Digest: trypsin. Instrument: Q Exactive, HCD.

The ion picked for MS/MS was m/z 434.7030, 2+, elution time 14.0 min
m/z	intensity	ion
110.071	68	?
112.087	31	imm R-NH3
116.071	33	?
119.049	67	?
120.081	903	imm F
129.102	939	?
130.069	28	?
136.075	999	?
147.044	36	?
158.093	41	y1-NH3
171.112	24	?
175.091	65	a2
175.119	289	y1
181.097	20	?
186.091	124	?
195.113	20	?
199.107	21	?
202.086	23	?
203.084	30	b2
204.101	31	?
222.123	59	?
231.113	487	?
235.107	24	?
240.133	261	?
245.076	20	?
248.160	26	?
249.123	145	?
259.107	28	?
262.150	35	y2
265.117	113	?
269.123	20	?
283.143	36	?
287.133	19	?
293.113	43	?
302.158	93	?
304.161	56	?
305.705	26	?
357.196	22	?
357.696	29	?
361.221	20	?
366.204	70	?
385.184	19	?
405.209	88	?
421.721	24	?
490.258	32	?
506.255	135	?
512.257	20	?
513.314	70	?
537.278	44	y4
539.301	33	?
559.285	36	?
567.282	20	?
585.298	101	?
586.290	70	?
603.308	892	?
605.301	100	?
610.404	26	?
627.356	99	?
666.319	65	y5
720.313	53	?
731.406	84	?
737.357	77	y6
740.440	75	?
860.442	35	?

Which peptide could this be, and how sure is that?
MAEQFSR [very likely]

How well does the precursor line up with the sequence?
+0.6 ppm, based on a calculated m/z of 434.7027.

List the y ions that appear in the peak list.
y1, y2, y4, y5 and y6.

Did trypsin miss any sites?
Missed sites: 0.

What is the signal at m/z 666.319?
m/z 666.319, ion y5, the last 5 residues (EQFSR), charge 1+.